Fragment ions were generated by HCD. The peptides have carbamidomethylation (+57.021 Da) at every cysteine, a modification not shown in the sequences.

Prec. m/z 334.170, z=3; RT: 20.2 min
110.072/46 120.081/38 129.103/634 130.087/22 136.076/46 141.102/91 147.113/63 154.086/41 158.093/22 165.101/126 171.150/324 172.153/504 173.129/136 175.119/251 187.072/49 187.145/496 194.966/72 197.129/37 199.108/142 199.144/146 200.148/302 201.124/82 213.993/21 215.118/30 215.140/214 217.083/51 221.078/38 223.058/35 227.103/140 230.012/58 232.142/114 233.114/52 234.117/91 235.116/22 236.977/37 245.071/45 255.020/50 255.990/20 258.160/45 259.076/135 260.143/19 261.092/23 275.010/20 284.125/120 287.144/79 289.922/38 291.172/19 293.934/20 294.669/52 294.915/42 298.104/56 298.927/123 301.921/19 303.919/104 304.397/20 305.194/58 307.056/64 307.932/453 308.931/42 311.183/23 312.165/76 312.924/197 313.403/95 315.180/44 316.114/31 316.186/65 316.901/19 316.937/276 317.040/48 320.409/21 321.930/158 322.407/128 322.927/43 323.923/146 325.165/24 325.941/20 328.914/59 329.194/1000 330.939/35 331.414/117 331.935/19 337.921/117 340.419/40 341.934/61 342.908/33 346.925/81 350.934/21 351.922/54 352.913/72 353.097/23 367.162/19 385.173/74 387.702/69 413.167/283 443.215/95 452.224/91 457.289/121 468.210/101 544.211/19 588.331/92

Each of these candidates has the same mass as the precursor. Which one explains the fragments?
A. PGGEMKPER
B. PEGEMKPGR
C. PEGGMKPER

Answer: B, PEGEMKPGR.

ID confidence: 0.99
Peak assignments: y1 +R at 175.119, y2 +G at 232.142, y3 +P at 329.194, y3++ at 165.101, y4 +K at 457.289, y5 +M at 588.331, y5++ at 294.669, y7++ +GE at 387.702, y8++ +E at 452.224, b2 +PE at 227.103, b3 +G at 284.125, b4 +E at 413.167, b5 +M at 544.211, y1-NH3 at 158.093, y3-H2O at 311.183, y3-NH3 at 312.165, y8-H2O++ at 443.215, a2 at 199.108, a4 at 385.173, int(EGE-H2O) at 298.104, int(EGE) at 316.114